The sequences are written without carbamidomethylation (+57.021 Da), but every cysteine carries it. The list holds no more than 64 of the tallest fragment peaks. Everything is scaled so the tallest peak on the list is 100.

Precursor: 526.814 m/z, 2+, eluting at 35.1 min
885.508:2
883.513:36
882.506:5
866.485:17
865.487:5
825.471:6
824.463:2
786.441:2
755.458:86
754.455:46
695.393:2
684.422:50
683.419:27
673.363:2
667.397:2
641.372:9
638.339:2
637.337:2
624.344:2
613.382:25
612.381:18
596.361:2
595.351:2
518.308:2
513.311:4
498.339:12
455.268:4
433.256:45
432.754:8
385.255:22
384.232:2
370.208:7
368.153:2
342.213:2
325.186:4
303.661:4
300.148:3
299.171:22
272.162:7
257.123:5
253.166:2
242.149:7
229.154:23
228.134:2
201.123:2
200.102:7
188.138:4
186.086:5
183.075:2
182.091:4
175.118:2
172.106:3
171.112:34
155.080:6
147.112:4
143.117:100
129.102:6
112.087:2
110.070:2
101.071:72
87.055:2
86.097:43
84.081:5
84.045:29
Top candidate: GLQAANIRPL - 99%
Monoisotopic mass: 1051.6138 Da
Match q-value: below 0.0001
Ions assigned:
mz,ion
229.154,y2
385.255,y3
498.339,y4
612.381,y5
683.419,y6
342.213,y6 2+
754.455,y7
882.506,y8
171.112,b2
299.171,b3
370.208,b4
595.351,y5-NH3
865.487,y8-NH3
143.117,a2
172.106,QA-CO internal
186.086,AN internal
200.102,QA internal
228.134,NI internal
242.149,LQ internal
257.123,AAN internal
384.232,NIR internal
455.268,ANIR internal
84.045,Imm-Q-NH3
86.097,Imm-L/I
87.055,Imm-N
101.071,Imm-Q
112.087,Imm-R-NH3

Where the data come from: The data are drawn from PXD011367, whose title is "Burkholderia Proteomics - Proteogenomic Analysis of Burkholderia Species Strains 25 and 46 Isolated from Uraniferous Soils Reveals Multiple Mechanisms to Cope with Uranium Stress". Sample organism: Burkholderia sp. H5.7(2011). Sample details: strain: SRS-46; genome: SAMN08567954; material: cells; treatment: untreated (no uranium); dose: 0 µM uranium; time: 1 day; medium: 4 M medium with 0.04% yeast extract. The peptides result from digestion with trypsin. Acquisition instrument: Q Exactive.